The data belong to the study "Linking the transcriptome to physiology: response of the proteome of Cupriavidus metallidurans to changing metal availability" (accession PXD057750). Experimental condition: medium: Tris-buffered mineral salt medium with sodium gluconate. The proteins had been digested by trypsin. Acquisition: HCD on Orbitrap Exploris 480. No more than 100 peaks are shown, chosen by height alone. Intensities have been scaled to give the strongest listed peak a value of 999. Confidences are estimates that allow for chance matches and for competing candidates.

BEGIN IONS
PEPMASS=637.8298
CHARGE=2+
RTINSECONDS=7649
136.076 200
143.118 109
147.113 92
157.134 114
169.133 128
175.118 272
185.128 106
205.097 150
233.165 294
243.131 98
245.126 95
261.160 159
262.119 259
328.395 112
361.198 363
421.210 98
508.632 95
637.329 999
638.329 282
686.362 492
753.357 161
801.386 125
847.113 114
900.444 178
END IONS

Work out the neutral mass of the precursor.
Neutral mass = 2 × (m/z − 1.00728) = 1273.645 Da.

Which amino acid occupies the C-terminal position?
Arginine, symbol R.

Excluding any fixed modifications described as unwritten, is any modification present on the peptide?
The answer is no.

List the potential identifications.
FLNVDPLDWR
Est. probability: 0.99

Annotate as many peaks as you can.
y1 (175.118) | y2 (361.198) | y6 (801.386) | y7 (900.444) | b2 (261.160) | a2 (233.165)

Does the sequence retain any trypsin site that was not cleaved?
Count: 0.

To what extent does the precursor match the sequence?
That is an error of -0.4 ppm, since the calculated m/z is 637.8300.

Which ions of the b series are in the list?
b2.

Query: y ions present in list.
y1, y2, y6 and y7.